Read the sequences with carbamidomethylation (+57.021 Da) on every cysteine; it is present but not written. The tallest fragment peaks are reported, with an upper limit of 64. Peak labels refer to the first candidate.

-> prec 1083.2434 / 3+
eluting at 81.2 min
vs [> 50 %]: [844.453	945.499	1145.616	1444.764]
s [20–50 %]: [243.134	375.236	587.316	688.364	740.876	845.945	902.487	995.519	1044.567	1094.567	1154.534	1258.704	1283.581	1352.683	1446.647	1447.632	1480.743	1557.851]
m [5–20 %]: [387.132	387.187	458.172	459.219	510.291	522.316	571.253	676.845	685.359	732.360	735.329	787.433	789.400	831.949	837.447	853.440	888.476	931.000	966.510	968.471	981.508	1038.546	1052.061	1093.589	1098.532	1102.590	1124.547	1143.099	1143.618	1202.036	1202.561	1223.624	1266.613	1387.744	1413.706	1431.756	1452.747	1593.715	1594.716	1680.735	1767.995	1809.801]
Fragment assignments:
ion	m/z
int(LE)	243.134
y3	375.236
b3	387.187
int(PLLGE)	510.291
y5	587.316
b11^2+	676.845
y6	688.364
b12-NH3^2+	732.360
b12^2+	740.876
y7	787.433
b13^2+	789.400
y8	844.453
b14^2+	845.945
b15^2+	902.487
b16^2+	931.000
y9	945.499
b17^2+	995.519
y10	1044.567
b18^2+	1052.061
b19-H2O^2+	1093.589
b19^2+	1102.590
y11	1145.616
y12	1258.704
b11	1352.683
y13	1387.744
y14	1444.764
a12	1452.747
b12	1480.743
y15	1557.851
y17	1767.995
Best candidate: KEEPPRPEFLEQPLLGELTVTGVTPDSLR [99%]
Modifications: none
Precursor error: -1.6 ppm
Intensity explained: 67%
Bonds covered: 16 of 28
Species: Homo sapiens
Precursor neutral mass: 3246.708 Da

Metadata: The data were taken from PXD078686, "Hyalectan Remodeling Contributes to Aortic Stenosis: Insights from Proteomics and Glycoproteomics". The sample derives from Homo sapiens. The sample: material: aortic valve leaflet; extract: 4 M guanidine hydrochloride extract (core matrisome), deglycosylated. Protease used: trypsin. Fragment spectra were generated by HCD and measured on Q Exactive HF.